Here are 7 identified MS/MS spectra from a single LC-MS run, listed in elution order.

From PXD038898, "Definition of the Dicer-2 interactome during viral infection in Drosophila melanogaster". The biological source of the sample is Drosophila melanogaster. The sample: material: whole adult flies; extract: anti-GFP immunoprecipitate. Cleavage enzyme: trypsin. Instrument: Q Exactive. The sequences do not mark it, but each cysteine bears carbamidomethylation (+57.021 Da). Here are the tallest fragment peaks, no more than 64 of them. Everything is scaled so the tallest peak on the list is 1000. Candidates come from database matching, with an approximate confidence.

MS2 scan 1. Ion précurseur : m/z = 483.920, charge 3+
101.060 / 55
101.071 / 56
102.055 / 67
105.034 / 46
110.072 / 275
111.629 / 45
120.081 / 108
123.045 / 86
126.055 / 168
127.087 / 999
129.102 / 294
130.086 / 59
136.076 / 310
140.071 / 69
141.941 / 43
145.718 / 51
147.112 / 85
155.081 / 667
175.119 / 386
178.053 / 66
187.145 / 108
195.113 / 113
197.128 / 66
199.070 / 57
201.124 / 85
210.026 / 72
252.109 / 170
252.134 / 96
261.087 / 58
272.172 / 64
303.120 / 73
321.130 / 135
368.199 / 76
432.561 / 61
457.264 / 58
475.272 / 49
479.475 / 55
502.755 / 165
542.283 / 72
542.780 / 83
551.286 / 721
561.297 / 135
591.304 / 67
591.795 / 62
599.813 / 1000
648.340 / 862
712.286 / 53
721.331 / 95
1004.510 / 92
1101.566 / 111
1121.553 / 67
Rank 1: GPPPPPTASESTRR (confidence 90%)
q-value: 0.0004
Peak identities: 175.119: y1+; 648.340: y5+; 1004.510: y9+; 502.755: y9++; 1101.566: y10+; 551.286: y10++; 599.813: y11++; 432.561: y12+++; 155.081: b2+; 252.134: b3+; 542.283: y10-H2O++; 591.304: y11-NH3++; 127.087: a2+; 195.113: int(PP); 102.055: imm(E); 542.780: y10-H2O++ M+1

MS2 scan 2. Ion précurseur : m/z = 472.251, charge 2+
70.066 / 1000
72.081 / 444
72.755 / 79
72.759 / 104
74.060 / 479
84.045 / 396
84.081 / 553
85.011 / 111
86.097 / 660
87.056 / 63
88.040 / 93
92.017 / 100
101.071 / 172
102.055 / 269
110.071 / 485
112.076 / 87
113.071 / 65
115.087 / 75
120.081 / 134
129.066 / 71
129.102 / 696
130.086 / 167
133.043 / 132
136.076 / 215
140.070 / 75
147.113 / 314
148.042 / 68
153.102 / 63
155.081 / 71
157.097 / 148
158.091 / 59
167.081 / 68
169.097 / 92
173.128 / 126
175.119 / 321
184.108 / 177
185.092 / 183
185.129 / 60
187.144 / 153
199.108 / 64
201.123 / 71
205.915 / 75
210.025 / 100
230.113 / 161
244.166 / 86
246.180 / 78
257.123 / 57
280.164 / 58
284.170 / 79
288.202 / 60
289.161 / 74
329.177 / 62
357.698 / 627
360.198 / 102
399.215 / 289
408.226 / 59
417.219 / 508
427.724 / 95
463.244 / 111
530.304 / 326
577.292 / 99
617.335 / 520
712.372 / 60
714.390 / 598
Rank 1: AGTPSLGAGGR (confidence 99%)
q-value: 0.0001 | Protein: Junctophilin (jp, Q966S5) | Protein's organism: Drosophila melanogaster
Peak identities: 175.119: y1+; 289.161: y3+; 360.198: y4+; 417.219: y5+; 530.304: y6+; 617.335: y7+; 714.390: y8+; 357.698: y8++; 408.226: y9++; 129.066: b2+; 230.113: b3+; 158.091: y1-NH3+; 399.215: y9-H2O++; 427.724: y10-H2O++; 101.071: a2+; 463.244: precursor-H2O++; 157.097: int(PS-CO); 167.081: int(PS-H2O); 173.128: int(SL-CO); 185.092: int(PS); 199.108: int(TP); 201.123: int(SL); 70.066: imm(P); 74.060: imm(T); 86.097: imm(L/I)

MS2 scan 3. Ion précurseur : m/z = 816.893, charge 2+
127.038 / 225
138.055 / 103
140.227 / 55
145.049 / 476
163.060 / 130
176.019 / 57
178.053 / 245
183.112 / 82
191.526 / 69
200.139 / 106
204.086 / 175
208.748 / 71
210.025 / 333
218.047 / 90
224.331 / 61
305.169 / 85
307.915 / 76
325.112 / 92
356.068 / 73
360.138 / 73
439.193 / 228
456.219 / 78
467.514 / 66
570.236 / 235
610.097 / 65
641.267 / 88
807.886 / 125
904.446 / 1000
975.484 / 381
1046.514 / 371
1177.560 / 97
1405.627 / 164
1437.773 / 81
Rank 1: QVNNMAAPSGTASTQR (confidence 90%)
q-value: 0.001 | Protein: Protein stoned-B (stnB, Q24212) | Protein's organism: Drosophila melanogaster
Peak identities: 904.446: y9+; 975.484: y10+; 1046.514: y11+; 1177.560: y12+; 456.219: b4+; 439.193: b4-NH3+; 570.236: b5-NH3+; 641.267: b6-NH3+; 200.139: a2+; 807.886: precursor-H2O++

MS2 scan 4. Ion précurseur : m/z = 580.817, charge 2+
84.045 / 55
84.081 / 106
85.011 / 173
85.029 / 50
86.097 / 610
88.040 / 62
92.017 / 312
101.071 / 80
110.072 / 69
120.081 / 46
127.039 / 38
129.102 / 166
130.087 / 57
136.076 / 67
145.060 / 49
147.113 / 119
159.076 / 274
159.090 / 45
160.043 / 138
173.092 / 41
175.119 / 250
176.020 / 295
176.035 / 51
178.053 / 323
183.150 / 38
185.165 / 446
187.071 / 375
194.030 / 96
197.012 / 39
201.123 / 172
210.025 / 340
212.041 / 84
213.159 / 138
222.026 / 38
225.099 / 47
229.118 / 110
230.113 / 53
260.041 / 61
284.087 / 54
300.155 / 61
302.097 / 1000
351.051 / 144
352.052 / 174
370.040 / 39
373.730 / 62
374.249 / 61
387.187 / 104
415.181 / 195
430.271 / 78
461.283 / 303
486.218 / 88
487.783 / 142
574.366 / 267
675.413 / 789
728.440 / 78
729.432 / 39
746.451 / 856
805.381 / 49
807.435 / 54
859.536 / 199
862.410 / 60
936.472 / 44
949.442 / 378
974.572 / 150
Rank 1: DADLATISAKR (confidence 99%)
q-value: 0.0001 | Protein: LD45195p (Non2, Q9VZY0) | Protein's organism: Drosophila melanogaster
Peak identities: 175.119: y1+; 374.249: y3+; 461.283: y4+; 574.366: y5+; 675.413: y6+; 746.451: y7+; 373.730: y7++; 859.536: y8+; 430.271: y8++; 487.783: y9++; 187.071: b2+; 302.097: b3+; 415.181: b4+; 486.218: b5+; 728.440: y7-H2O+; 284.087: b3-H2O+; 88.040: a1+; 159.076: a2+; 387.187: a4+; 173.092: int(AT); 201.123: int(IS); 229.118: int(DL); 300.155: int(ADL); 84.081: imm(K-NH3); 86.097: imm(L/I)

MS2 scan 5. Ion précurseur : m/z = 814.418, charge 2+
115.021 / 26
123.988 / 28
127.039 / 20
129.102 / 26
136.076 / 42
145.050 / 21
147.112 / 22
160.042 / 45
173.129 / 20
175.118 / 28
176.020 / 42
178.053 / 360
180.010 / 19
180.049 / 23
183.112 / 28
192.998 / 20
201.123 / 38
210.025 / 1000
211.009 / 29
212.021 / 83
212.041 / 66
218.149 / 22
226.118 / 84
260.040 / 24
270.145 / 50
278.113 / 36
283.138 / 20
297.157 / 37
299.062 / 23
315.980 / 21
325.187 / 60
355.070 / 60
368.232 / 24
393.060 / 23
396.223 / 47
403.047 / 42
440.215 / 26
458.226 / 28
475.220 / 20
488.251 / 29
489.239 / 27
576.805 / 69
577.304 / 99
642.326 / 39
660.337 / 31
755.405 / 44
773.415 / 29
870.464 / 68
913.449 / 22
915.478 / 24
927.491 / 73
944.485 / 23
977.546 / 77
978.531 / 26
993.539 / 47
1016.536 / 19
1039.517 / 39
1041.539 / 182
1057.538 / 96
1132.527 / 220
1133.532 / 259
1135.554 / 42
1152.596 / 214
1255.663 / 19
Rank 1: VTSSTPQGPPETTLGR (confidence 90%)
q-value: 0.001 | Protein: FI14001p1 (SNF4Agamma, Q7JQX9) | Protein's organism: Drosophila melanogaster
Peak identities: 175.118: y1+; 773.415: y7+; 870.464: y8+; 927.491: y9+; 1152.596: y11+; 576.805: y11++; 201.123: b2+; 755.405: y7-H2O+; 1135.554: y11-NH3+; 183.112: b2-H2O+; 270.145: b3-H2O+; 458.226: b5-H2O+; 173.129: a2+

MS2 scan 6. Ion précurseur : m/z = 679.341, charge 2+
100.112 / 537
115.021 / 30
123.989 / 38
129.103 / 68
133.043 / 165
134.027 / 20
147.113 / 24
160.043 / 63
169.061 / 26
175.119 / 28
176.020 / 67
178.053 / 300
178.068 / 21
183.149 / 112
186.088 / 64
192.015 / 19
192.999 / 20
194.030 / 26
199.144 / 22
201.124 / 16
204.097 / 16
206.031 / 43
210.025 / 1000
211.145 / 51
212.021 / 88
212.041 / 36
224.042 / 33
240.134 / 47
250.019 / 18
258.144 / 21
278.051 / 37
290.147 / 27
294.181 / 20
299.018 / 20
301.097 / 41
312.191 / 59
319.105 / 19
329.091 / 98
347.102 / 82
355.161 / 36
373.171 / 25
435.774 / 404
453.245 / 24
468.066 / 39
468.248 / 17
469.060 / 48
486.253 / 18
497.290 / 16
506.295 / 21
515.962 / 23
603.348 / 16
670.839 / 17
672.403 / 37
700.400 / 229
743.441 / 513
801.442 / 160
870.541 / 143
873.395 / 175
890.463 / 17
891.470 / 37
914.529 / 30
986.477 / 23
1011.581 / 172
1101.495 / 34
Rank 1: EGCPITPGANLTK (confidence 99%)
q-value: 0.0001 | Protein: Phosrestin-1 (Arr2, P19107) | Protein's organism: Drosophila melanogaster
Peak identities: 147.113: y1+; 603.348: y6+; 700.400: y7+; 801.442: y8+; 914.529: y9+; 1011.581: y10+; 506.295: y10++; 347.102: b3+; 129.103: y1-H2O+; 497.290: y10-H2O++; 169.061: b2-H2O+; 329.091: b3-H2O+; 319.105: a3+; 133.043: imm(C(cam))

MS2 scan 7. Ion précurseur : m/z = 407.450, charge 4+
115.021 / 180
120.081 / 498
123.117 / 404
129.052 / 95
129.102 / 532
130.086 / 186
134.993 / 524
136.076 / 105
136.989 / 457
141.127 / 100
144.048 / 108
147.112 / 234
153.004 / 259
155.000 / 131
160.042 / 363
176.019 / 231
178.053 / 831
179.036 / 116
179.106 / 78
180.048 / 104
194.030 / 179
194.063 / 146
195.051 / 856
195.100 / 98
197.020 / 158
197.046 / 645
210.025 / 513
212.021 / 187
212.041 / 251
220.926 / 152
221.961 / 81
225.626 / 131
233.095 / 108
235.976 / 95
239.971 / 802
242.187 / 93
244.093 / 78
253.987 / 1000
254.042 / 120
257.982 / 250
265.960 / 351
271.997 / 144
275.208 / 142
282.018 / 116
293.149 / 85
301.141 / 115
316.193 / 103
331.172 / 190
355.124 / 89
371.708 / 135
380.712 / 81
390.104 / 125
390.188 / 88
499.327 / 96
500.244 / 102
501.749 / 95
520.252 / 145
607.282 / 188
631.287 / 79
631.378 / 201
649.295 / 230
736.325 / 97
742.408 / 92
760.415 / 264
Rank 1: SSRFEEMEDQLKK (confidence 99%)
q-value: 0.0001 | Protein: LD29322p (Dmel\CG8507, Q9VH64) | Protein's organism: Drosophila melanogaster
Peak identities: 147.112: y1+; 275.208: y2+; 631.378: y5+; 316.193: y5++; 760.415: y6+; 380.712: y6++; 331.172: b3+; 607.282: b5+; 736.325: b6+; 129.102: y1-H2O+; 130.086: y1-NH3+; 499.327: y4-NH3+; 742.408: y6-H2O+; 371.708: y6-H2O++; 501.749: y8-H2O++; 120.081: imm(F)